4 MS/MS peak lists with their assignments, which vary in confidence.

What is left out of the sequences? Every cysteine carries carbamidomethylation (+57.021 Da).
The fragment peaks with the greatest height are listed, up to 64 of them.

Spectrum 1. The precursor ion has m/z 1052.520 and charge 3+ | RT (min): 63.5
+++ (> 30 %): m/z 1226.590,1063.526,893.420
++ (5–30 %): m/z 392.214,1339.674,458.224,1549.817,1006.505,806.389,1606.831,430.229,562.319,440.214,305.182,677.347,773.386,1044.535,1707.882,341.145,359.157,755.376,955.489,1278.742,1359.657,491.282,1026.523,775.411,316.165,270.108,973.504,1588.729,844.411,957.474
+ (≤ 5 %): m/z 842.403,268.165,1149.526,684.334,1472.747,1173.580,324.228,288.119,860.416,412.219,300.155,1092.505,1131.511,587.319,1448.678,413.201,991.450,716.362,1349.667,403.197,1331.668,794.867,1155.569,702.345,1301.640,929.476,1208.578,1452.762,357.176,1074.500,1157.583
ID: AVEGTPFASLAEQM(ox)TGPLIYGISEDAVSSAK
Estimated probability: 99%
Peak annotations: 268.165 -> internal-GPL, 270.108 -> internal-EGT-18, 288.119 -> internal-EGT, 300.155 -> b3, 305.182 -> y3, 316.165 -> internal-PFA, 324.228 -> internal-PLI, 357.176 -> b4, 392.214 -> y4, 403.197 -> internal-GTPF, 430.229 -> a5, 440.214 -> b5-18, 458.224 -> b5, 491.282 -> y5, 562.319 -> y6, 587.319 -> internal-PFASLA, 677.347 -> y7, 684.334 -> b7-18, 702.345 -> b7, 755.376 -> b8-18, 773.386 -> b8, 775.411 -> y15^2, 806.389 -> y8, 842.403 -> b9-18, 860.416 -> b9, 893.420 -> y9, 955.489 -> b10-18, 973.504 -> b10, 1006.505 -> y10, 1026.523 -> b11-18, 1044.535 -> b11, 1063.526 -> y11, 1155.569 -> b12-18, 1173.580 -> b12, 1208.578 -> y12-18, 1226.590 -> y12, 1301.640 -> b13, 1339.674 -> y13, 1349.667 -> y26^2, 1448.678 -> b14, 1452.762 -> y14, 1549.817 -> y15, 1588.729 -> b16-18, 1606.831 -> y16, 1707.882 -> y17

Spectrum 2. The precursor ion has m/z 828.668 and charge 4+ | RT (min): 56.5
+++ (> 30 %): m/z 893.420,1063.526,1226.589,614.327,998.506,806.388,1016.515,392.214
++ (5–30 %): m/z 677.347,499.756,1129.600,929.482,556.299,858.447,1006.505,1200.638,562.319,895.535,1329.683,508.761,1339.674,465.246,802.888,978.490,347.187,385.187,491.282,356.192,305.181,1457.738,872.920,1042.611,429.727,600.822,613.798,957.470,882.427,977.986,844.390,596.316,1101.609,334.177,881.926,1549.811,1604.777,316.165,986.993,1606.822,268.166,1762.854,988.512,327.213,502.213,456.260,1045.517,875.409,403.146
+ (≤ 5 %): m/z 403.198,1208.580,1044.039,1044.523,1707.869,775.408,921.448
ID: RAVEGTPFASLAEQM(ox)TGPLIYGISEDAVSSAK
Estimated probability: 99%
Peak annotations: 268.166 -> internal-GPL, 305.181 -> y3, 316.165 -> internal-PFA, 327.213 -> b3, 334.177 -> internal-IYG, 347.187 -> b7-18^2, 356.192 -> b7^2, 392.214 -> y4, 403.146 -> internal-SEDA, 403.198 -> internal-GTPF, 429.727 -> b8^2, 456.260 -> b4, 465.246 -> b9^2, 491.282 -> y5, 499.756 -> b10-18^2, 508.761 -> b10^2, 556.299 -> b11-18^2, 562.319 -> y6, 596.316 -> b6-18, 600.822 -> b12^2, 613.798 -> y12^2, 614.327 -> b6, 677.347 -> y7, 775.408 -> y15^2, 802.888 -> b15^2, 806.388 -> y8, 858.447 -> b8, 872.920 -> b17-18^2, 875.409 -> y9-18, 881.926 -> b17^2, 882.427 -> b17^2 M+1, 893.420 -> y9, 921.448 -> b18-18^2, 929.482 -> b9, 977.986 -> b19-18^2, 978.490 -> b19-18^2 M+1, 986.993 -> b19^2, 998.506 -> b10-18, 1006.505 -> y10, 1016.515 -> b10, 1045.517 -> y11-18, 1063.526 -> y11, 1101.609 -> a11, 1129.600 -> b11, 1200.638 -> b12, 1208.580 -> y12-18, 1226.589 -> y12, 1329.683 -> b13, 1339.674 -> y13, 1457.738 -> b14, 1549.811 -> y15, 1604.777 -> b15, 1606.822 -> y16, 1707.869 -> y17, 1762.854 -> b17

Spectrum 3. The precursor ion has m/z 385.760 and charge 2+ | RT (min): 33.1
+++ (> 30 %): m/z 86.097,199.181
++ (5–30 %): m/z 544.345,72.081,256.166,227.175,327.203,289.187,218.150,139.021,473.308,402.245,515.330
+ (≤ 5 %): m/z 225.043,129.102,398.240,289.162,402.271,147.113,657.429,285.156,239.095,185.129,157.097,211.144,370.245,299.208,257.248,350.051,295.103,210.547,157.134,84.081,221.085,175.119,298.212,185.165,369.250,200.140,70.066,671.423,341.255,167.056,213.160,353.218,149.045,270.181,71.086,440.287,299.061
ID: LLAALAAK
Estimated probability: 99%
Peak annotations: 84.081 -> K-17 immonium, 86.097 -> L/I immonium, 129.102 -> y1-18, 147.113 -> y1, 157.134 -> internal-LA-28, 185.129 -> internal-LA, 199.181 -> a2, 200.140 -> y2-18, 218.150 -> y2, 227.175 -> b2, 256.166 -> internal-LAA, 289.187 -> y3, 298.212 -> b3, 327.203 -> internal-AALA, 341.255 -> a4, 369.250 -> b4, 402.271 -> y4, 473.308 -> y5, 544.345 -> y6, 657.429 -> y7

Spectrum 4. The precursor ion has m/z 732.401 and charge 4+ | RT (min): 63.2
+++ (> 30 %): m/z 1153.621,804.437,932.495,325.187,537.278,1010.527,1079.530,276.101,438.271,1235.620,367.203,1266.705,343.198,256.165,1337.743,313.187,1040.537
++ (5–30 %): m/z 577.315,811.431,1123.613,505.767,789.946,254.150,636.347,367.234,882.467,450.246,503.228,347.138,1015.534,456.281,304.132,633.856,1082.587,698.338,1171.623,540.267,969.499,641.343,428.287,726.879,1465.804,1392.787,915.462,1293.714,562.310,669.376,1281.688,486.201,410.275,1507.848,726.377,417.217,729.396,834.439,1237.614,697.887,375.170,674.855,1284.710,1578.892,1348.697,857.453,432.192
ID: ALASIPSRDELIAQLLGVM(ox)QAPVSGFAR
Estimated probability: 65%
Next best: ALASIPSRDELLAQLLGVM(ox)QAPVSGFAR [35%]
I/L variants: identical fragment masses.
Peak annotations for the leading candidate: 256.165 -> b3, 276.101 -> internal-M(ox)Q, 304.132 -> internal-GVM(ox), 313.187 -> internal-IAQ, 325.187 -> b4-18, 343.198 -> b4, 347.138 -> internal-M(ox)QA, 367.203 -> y7^2, 375.170 -> internal-VM(ox)Q, 417.217 -> internal-LGVM(ox), 428.287 -> a5, 432.192 -> internal-GVM(ox)Q, 438.271 -> b5-18, 450.246 -> y4, 456.281 -> b5, 537.278 -> y5, 540.267 -> y10^2, 577.315 -> b11^2, 633.856 -> b12^2, 636.347 -> y6, 669.376 -> b13^2, 674.855 -> y13^2, 789.946 -> b15^2, 804.437 -> y8, 915.462 -> y9-17, 932.495 -> y9, 1015.534 -> y10-64, 1040.537 -> b10, 1079.530 -> y10, 1153.621 -> b11, 1171.623 -> y12-64, 1235.620 -> y12, 1266.705 -> b12, 1284.710 -> y13-64, 1337.743 -> b13, 1348.697 -> y13, 1465.804 -> b14, 1578.892 -> b15

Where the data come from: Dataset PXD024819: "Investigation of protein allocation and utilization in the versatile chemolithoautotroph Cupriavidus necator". The specimen is from Cupriavidus necator H16. The digest was prepared with trypsin. How were the spectra acquired? On Q Exactive HF, using HCD.